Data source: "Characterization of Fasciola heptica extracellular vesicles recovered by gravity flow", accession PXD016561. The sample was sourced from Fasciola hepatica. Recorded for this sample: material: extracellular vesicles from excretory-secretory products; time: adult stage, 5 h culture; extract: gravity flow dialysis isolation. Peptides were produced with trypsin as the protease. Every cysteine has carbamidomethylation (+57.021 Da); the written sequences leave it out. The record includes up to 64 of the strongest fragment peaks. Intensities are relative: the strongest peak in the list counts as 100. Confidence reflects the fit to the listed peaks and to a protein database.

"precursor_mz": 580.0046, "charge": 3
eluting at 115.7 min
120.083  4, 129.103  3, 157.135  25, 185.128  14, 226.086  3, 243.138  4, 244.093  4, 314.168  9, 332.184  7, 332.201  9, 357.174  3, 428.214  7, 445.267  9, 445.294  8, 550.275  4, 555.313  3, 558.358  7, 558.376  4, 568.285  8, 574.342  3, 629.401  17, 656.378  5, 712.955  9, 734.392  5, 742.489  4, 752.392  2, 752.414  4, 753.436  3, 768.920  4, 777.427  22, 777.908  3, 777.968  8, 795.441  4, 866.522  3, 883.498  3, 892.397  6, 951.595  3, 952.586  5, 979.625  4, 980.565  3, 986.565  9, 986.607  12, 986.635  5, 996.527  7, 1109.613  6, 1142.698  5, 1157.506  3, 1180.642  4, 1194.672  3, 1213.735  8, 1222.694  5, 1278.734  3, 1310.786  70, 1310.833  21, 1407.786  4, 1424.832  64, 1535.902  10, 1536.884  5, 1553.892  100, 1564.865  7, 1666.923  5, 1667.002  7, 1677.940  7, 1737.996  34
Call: ALENPARPFLAIIGGAK
ID confidence: very strong, 99%
Modifications: none | Theoretical neutral mass: 1736.9937 Da | Precursor mass error: -1.0 ppm | Share of listed intensity explained: 65%
Annotated peaks:
120.083: imm. F
129.103: y1-H2O
157.135: a2
185.128: b2
244.093: internal-EN
314.168: b3
357.174: internal-LEN
428.214: b4
555.313: b10²⁺
558.358: y6
629.401: y7
734.392: b7-H2O
742.489: y8
752.414: b7
768.920: y15-NH3²⁺
986.607: y10
996.527: b9
1109.613: b10
1142.698: y11
1180.642: b11
1213.735: y12
1310.786: y13
1407.786: y14-NH3
1424.832: y14
1553.892: y15
1737.996: parent